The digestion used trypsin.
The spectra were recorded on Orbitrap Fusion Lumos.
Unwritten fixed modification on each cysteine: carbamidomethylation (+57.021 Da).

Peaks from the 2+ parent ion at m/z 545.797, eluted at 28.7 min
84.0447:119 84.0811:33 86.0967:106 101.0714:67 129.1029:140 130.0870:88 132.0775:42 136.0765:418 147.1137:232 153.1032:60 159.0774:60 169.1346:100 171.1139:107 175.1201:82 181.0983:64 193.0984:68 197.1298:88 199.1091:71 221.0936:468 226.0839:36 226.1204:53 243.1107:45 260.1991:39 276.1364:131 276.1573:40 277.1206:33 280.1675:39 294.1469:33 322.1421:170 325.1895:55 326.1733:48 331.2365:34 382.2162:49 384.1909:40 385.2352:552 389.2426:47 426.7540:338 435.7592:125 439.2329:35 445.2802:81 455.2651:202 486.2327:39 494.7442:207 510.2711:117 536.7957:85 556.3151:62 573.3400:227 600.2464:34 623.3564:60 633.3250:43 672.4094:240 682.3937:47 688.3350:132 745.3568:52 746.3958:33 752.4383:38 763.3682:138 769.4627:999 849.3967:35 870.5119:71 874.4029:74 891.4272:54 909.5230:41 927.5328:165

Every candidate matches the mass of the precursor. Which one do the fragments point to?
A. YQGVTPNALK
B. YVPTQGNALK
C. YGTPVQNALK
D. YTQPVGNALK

Chosen: C (YGTPVQNALK).

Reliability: very high, 99%
Peak labels:
  147.11 y1
  260.20 y2
  331.24 y3
  445.28 y4
  573.34 y5
  672.41 y6
  769.46 y7
  385.24 y7^2
  870.51 y8
  435.76 y8^2
  927.53 y9
  221.09 b2
  322.14 b3
  129.10 y1-H2O
  130.09 y1-NH3
  556.32 y5-NH3
  752.44 y7-NH3
  426.75 y8-H2O^2
  909.52 y9-H2O
  455.27 y9-H2O^2
  193.10 a2
  294.15 a3
  536.80 precursor-H2O^2
  159.08 internal GT
  169.13 internal PV-CO
  171.11 internal TP-CO
  181.10 internal TP-H2O
  197.13 internal PV
  199.11 internal TP
  243.11 internal QN
  325.19 internal PVQ
  439.23 internal PVQN
  510.27 internal PVQNA
  623.36 internal PVQNAL
  84.04 imm Q-NH3
  84.08 imm K-NH3
  86.10 imm L/I
  101.07 imm Q
  136.08 imm Y